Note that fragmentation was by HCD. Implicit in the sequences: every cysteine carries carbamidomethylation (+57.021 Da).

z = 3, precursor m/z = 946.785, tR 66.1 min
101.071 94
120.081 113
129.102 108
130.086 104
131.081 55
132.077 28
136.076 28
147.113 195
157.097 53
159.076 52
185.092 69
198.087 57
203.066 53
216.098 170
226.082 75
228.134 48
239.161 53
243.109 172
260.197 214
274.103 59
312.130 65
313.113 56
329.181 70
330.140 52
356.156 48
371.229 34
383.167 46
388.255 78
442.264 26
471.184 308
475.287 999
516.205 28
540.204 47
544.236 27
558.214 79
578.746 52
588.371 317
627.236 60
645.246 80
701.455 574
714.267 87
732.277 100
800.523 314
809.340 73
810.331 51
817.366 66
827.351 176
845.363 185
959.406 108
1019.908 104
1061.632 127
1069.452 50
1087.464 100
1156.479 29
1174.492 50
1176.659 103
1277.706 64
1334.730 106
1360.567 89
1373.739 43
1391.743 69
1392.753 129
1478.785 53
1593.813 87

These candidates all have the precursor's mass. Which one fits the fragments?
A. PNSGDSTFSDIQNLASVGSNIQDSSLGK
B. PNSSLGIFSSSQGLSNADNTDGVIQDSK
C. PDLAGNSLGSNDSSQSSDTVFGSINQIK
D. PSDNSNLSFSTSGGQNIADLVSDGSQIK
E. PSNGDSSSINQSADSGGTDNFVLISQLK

Select E (PSNGDSSSINQSADSGGTDNFVLISQLK). Matched b and y fragment ions: 4 for A, 1 for B, 3 for C, 5 for D and 25 for E.

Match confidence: 99%
Fragment assignments: 101.071 = imm Q; 120.081 = imm F; 129.102 = y1-H2O; 130.086 = y1-NH3; 131.081 = int. SA-CO; 147.113 = y1; 157.097 = a2; 159.076 = int. SA; 185.092 = b2; 198.087 = int. QS-H2O; 203.066 = int. DS; 216.098 = int. QS; 228.134 = int. IN; 243.109 = int. NQ; 260.197 = y2; 274.103 = int. SAD; 312.130 = int. NQS-H2O; 329.181 = int. ISQ; 330.140 = int. NQS; 356.156 = b4; 371.229 = y3-NH3; 388.255 = y3; 442.264 = int. LISQ; 471.184 = b5; 475.287 = y4; 540.204 = b6-H2O; 558.214 = b6; 588.371 = y5; 627.236 = b7-H2O; 645.246 = b7; 701.455 = y6; 714.267 = b8-H2O; 732.277 = b8; 800.523 = y7; 817.366 = a9; 827.351 = b9-H2O; 845.363 = b9; 959.406 = b10; 1061.632 = y9; 1069.452 = b11-H2O; 1087.464 = b11; 1156.479 = b12-H2O; 1174.492 = b12; 1176.659 = y10; 1277.706 = y11; 1334.730 = y12; 1360.567 = b14; 1373.739 = y13-H2O; 1391.743 = y13; 1478.785 = y14; 1593.813 = y15